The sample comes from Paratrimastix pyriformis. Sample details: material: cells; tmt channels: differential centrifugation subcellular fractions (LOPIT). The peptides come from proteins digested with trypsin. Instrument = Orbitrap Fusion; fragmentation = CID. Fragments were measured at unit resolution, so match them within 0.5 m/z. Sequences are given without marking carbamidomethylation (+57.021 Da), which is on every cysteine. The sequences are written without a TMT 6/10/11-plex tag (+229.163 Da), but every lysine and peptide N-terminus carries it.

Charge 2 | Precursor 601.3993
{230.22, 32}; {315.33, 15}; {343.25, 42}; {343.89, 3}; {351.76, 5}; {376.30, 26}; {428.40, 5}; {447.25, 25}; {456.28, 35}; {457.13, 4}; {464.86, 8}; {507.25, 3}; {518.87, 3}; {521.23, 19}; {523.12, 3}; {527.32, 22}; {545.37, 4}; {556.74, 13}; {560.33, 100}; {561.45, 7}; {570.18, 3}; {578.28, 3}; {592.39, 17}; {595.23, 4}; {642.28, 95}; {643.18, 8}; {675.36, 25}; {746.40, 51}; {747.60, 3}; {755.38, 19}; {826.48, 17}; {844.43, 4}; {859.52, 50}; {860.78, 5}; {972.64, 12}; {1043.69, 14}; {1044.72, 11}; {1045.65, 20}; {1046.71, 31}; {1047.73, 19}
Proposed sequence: LIADLAK (prob. 0.99)
Mods: only the fixed ones; Calculated mass: 1200.7848 Da; Mass error: -0.6 ppm; From protein: Ecotropic viral integration site 5 protein (PAPYR_11138, A0ABQ8U7C1); Residues: 874-880
Identified fragments: y(1)+ (376.30), y(2)+ (447.25), y(3)+ (560.33), y(4)+ (675.36), y(5)+ (746.40), y(6)+ (859.52), b(1)+ (343.25), b(2)+ (456.28), b(3)+ (527.32), b(4)+ (642.28), b(5)+ (755.38), b(6)+ (826.48), a(1)+ (315.33), a(2)+ (428.40), prec-H2O++ (592.39), b(2)+ iso1 (457.13), y(3)+ iso1 (561.45), b(4)+ iso1 (643.18)